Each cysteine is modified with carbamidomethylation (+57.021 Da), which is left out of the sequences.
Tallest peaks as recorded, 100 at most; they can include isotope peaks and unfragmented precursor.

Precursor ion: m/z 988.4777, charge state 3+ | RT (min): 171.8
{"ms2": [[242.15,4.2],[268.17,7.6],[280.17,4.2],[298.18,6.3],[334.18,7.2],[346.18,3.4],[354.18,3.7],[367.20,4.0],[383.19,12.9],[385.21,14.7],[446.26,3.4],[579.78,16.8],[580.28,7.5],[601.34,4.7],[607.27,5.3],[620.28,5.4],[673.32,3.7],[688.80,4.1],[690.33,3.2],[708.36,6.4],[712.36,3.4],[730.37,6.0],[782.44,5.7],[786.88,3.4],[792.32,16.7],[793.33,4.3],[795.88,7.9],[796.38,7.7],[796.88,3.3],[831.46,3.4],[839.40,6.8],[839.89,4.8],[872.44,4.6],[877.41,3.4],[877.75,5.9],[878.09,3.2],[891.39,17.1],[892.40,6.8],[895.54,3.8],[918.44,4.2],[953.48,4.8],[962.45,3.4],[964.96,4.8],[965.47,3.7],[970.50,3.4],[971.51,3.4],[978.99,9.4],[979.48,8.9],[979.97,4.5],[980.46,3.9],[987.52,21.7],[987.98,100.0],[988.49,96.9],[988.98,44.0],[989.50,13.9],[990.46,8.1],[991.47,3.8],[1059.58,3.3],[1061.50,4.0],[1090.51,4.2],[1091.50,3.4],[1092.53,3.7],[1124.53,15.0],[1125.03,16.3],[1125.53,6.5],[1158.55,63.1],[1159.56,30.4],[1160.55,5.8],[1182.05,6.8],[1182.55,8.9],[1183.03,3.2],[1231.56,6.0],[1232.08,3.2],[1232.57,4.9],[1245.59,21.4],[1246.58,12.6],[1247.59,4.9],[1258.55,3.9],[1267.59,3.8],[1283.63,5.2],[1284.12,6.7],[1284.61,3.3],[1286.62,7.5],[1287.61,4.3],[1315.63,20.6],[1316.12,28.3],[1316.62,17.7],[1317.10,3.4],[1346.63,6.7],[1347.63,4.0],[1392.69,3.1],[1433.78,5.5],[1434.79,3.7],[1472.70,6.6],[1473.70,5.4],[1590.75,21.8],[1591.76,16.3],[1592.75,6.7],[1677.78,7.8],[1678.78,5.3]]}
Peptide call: GIYPAVDPLDSTSTM[Oxidation]LQPAVVGDEH[Oxidation]YR (low, 45%)
Measured neutral mass: 2962.411 Da
Annotation: 242.15 = internal LQ | 268.17 = internal PAV | 334.18 = b3 | 383.19 = internal PAVD | 579.78 = y10++ | 580.28 = y10++ isotope | 601.34 = b6 | 620.28 = y4 | 792.32 = y6 | 793.33 = y6 isotope | 891.39 = y7 | 892.40 = y7 isotope | 918.44 = y16++ | 990.46 = y8 | 991.47 = y8 isotope | 1061.50 = y9 | 1092.53 = y20-CH4SO++ | 1124.53 = y20++ | 1125.03 = y20++ isotope | 1125.53 = y20++ 2nd isotope | 1158.55 = y10 | 1159.56 = y10 isotope | 1160.55 = y10 2nd isotope | 1182.05 = y21++ | 1182.55 = y21++ isotope | 1231.56 = y22++ | 1283.63 = y24-CH4SO++ | 1284.12 = y24-CH4SO++ isotope | 1286.62 = y11 | 1287.61 = y11 isotope | 1315.63 = y24++ | 1316.12 = y24++ isotope | 1316.62 = y24++ 2nd isotope | 1677.78 = b16 | 1678.78 = b16 isotope

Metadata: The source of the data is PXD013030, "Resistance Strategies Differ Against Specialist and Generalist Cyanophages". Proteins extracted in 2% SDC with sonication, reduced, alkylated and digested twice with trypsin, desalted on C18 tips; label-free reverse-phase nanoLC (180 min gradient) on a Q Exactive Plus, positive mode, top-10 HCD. Sample details: organism: Synechococcus; treatment: cyanophage infection. Protease used: trypsin. Fragmentation mode: HCD.